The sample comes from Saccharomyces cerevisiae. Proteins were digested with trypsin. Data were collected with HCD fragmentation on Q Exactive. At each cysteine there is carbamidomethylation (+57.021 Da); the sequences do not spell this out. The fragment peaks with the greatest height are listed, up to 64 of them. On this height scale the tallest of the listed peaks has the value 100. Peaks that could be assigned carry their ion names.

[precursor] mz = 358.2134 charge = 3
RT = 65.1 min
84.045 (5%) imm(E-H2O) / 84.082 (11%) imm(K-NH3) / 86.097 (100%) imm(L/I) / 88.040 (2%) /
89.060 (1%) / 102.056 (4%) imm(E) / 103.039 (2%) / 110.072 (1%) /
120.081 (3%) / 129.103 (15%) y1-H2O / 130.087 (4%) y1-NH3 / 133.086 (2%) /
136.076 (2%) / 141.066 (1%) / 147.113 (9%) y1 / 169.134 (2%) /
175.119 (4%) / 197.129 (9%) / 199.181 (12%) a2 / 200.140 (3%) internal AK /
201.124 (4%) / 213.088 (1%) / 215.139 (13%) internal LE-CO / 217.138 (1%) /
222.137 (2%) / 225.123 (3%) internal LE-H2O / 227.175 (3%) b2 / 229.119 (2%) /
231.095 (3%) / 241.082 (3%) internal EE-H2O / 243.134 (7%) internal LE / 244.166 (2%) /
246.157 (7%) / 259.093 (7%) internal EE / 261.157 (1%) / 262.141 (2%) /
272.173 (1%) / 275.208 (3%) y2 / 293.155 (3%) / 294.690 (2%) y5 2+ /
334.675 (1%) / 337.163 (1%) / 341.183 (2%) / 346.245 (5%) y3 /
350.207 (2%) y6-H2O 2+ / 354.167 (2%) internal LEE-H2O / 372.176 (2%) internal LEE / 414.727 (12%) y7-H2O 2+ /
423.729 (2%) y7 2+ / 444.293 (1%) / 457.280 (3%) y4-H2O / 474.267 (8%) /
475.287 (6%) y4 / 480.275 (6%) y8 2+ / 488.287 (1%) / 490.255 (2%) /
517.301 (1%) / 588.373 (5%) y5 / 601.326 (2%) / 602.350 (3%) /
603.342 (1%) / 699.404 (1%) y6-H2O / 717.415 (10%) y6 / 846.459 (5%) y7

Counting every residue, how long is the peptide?
Peptide length = 9 residues.

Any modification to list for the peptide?
No, nothing to report.

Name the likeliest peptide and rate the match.
ILEEIEAKK
Posterior probability: 0.99